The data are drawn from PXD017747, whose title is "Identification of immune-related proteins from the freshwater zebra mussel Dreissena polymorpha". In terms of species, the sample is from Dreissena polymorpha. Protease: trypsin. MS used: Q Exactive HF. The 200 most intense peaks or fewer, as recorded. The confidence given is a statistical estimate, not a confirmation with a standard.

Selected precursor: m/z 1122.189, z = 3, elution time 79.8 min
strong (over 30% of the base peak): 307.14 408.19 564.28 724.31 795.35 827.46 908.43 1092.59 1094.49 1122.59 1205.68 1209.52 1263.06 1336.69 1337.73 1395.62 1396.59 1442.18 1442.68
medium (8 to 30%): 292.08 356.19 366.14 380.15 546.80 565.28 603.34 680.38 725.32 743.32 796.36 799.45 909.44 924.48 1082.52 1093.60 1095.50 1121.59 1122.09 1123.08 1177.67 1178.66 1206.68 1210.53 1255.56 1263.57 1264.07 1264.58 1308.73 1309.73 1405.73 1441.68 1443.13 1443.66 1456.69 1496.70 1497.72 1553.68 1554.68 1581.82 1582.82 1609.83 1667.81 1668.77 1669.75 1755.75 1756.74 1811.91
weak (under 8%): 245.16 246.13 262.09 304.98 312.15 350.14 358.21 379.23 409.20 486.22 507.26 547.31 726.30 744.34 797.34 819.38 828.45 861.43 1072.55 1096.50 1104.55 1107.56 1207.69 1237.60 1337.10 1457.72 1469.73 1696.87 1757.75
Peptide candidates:
1. AGVQPARFPPAIMC[Carbamidomethyl]LSDGTWDGEIAC[Carbamidomethyl]GVTC[Carbamidomethyl]K [99%]
Mods: carbamidomethylation on C14, carbamidomethylation on C26 and carbamidomethylation on C30; Elemental formula: C144H226N40O45S4; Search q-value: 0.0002; Neutral mass: 3363.545 Da; Order taken from the database: A1-Q4, A6-R7, P9-A11, M13-L15, G18-T19, G22-E23, C30-K31
Peak identities: y2 (307.14), y3 (408.19), y4 (507.26), y5 (564.28), y6 (724.31), y7 (795.35), y8 (908.43), y10 (1094.49), y11 (1209.52), y12 (1395.62), y14 (1553.68), y16 (1755.75), y26++ (1456.69), b4 (356.19), b7 (680.38), b8 (827.46), b11 (1092.59), b11++ (546.80), b12 (1205.68), b12++ (603.34), b15 (1609.83), b16 (1696.87), b17 (1811.91), y27-NH3++ (1496.70), a8 (799.45), int(TC[Carbamidomethyl]) (262.09), int(MC[Carbamidomethyl]) (292.08), int(PPAI) (379.23), y3 isotope (409.20), b11++ isotope (547.31), y5 isotope (565.28), y6 isotope (725.32), y7 isotope (796.36), b11 isotope (1093.60), y10 isotope (1095.50), y10 2nd isotope (1096.50), b12 isotope (1206.68), b12 2nd isotope (1207.69), y11 isotope (1210.53), y14 isotope (1554.68), y16 isotope (1756.74), y16 2nd isotope (1757.75)